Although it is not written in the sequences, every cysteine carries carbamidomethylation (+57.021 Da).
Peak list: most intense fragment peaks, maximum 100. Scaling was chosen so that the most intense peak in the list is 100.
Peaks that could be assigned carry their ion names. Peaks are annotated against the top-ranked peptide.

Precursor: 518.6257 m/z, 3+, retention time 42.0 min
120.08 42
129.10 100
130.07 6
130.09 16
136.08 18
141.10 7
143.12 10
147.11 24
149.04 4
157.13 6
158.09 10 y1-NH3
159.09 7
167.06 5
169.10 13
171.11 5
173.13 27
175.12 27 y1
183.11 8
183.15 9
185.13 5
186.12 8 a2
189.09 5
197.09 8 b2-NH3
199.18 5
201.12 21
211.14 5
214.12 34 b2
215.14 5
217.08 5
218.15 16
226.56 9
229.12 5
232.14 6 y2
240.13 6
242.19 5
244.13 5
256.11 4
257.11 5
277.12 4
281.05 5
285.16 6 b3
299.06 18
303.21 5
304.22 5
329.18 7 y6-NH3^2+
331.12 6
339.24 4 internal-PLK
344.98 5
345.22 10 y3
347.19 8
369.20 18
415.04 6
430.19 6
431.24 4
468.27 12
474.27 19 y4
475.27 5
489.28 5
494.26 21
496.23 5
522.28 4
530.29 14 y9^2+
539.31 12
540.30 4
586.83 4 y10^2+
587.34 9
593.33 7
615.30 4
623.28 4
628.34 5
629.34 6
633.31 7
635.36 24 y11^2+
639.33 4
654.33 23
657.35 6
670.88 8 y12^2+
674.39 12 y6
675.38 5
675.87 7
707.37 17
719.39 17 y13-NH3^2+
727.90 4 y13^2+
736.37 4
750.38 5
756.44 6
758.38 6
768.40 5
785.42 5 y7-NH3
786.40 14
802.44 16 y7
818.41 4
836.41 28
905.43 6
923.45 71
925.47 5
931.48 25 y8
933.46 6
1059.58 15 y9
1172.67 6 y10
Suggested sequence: VNAPLKEQSIEIGR [0.99]
Modified residues: none
Theoretical neutral mass: 1552.8573 Da
Precursor error: -1.3 ppm
Matched intensity: 26%
Source protein: Cellobiose phosphorylase (Ferpe_0439, H9UAN6)
Organism: Fervidobacterium pennivorans
Measured neutral mass: 1552.855 Da
Residues whose order the peaks leave open: S9-I10
Likely also present: ISENVFEAK [z=2] - 147.11: y1; 201.12: b2; 218.15: y2; 347.19: y3; 494.26: y4; 593.33: y5; 707.37: y6; 836.41: y7; 923.45: y8

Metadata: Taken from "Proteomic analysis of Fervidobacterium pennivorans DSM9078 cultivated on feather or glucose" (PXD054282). Derived from Fervidobacterium pennivorans DSM 9078. Sample details: strain: DSM 9078; genome: CP003260. Proteolysis was carried out with trypsin. Instrument | Orbitrap Exploris 480.